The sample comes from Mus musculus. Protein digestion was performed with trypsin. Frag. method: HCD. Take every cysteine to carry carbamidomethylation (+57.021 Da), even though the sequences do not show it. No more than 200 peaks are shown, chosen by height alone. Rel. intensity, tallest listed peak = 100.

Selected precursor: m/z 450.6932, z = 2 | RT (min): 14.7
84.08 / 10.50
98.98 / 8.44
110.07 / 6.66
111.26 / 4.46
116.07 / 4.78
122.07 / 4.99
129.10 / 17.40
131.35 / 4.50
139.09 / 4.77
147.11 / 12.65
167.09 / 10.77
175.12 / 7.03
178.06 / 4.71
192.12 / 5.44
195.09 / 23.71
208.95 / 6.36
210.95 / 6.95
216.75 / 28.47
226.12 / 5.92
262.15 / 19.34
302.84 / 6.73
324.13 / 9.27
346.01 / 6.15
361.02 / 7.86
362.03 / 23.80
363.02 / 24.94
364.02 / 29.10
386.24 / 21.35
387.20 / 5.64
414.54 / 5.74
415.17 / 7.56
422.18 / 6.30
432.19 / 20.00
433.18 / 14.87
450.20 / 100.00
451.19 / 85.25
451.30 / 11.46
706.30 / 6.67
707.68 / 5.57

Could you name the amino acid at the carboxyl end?
Residue: arginine (R).

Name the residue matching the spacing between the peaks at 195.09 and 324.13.
The residue matching the gap of 129.04 is glutamate (E), residue mass 129.04.

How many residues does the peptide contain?
Number of residues: 8.

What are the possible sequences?
GHEAEDSR
Confidence: 0.98

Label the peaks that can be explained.
| m/z | ion |
|---|---|
| 110.07 | immonium H |
| 167.09 | a2 |
| 175.12 | y1 |
| 195.09 | b2 |
| 262.15 | y2 |
| 324.13 | b3 |
| 422.18 | y7++ |
| 706.30 | y6 |

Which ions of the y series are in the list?
y1, y2, y6 and y7.

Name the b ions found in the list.
b2 and b3.

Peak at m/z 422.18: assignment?
The identity of the m/z 422.18 peak is y7++: the last 7 residues (HEAEDSR), charge 2+.

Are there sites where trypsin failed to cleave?
No, none.